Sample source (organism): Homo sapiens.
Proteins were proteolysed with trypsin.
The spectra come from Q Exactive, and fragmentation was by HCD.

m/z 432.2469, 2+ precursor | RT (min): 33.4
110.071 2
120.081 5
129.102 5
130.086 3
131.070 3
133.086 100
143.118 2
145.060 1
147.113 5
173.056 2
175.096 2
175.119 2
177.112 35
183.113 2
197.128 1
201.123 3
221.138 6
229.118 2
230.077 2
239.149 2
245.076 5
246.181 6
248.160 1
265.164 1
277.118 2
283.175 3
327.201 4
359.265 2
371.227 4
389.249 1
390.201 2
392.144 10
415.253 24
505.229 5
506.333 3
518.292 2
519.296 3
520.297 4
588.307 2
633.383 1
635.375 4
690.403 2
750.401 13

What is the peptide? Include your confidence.
LDEFLVK
Match probability: 0.85
Runners-up: IDEFIVK [0.15]
Leucine and isoleucine cannot be told apart here.

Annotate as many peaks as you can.
750.401 is y6 | 246.181 is y2 | 505.229 is b4 | 129.102 is y1-H2O | 147.113 is y1 | 120.081 is Imm-F | 635.375 is y5 | 130.086 is y1-NH3 | 201.123 is a2 | 506.333 is y4 | 229.118 is b2 | 359.265 is y3

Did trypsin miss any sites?
Missed cleavages: none.

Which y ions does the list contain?
y1, y2, y3, y4, y5 and y6.